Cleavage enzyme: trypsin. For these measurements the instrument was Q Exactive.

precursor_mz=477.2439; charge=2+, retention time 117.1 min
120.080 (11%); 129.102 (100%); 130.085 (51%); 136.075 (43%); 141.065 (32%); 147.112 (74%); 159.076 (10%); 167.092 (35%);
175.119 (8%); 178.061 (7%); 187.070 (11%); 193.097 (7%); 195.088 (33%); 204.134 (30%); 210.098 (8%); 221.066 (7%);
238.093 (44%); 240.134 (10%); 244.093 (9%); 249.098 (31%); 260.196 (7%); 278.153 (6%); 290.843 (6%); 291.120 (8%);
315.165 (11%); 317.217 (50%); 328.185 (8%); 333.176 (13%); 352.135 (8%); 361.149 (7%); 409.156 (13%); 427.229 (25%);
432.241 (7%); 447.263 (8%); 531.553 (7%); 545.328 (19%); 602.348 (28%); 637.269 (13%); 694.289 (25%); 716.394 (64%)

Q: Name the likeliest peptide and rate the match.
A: (carb)-GHNGLDGLK
ID confidence: 0.90

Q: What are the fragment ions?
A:
y1-H2O 129.102
y1 147.112
y7 716.394
y1-NH3 130.085
y3 317.217
b2 238.093
y6 602.348
b7 694.289
y8^2 427.229
y5 545.328
b4 409.156
b6 637.269
a2 210.098
b3 352.135
y4 432.241
y2 260.196

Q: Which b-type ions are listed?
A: b2, b3, b4, b6 and b7.

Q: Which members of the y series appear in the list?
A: y1, y2, y3, y4, y5, y6, y7 and y8.

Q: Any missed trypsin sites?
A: None present.